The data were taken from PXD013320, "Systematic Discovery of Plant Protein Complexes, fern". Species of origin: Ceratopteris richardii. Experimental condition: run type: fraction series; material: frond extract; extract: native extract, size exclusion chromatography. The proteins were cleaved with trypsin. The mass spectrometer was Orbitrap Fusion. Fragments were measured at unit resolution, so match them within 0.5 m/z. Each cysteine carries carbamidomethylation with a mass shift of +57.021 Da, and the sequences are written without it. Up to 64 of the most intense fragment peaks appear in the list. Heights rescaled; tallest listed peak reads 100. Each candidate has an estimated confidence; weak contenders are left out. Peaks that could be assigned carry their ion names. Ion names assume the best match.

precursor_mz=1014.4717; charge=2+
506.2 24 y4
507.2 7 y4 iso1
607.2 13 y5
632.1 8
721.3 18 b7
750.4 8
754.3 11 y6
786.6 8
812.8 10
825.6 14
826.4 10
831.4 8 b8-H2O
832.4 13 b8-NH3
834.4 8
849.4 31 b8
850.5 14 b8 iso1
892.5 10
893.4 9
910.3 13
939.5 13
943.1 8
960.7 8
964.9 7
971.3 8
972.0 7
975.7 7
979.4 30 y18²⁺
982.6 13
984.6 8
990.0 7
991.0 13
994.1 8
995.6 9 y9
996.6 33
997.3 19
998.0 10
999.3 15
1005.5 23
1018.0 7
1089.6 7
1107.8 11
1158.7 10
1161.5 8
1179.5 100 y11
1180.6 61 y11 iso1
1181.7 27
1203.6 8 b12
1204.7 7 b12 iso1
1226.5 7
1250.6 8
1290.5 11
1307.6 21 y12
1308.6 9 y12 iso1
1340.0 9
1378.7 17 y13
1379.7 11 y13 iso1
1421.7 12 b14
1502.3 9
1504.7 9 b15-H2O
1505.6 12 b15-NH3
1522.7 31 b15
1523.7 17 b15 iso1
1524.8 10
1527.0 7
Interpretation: AQDTSFAQPSGLAFTPDM(+15.99)K
Confidence in the match: 99%
Precursor error: -0.9 ppm
Matched intensity: 53%
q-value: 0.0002
Source protein: Thioredoxin domain-containing protein (KP509_02G025300, A0A8T2VFE3)
Measured neutral mass: 2026.929 Da
Order taken from the database: Q2-F6, P9-S10, G11-L12, P16-K19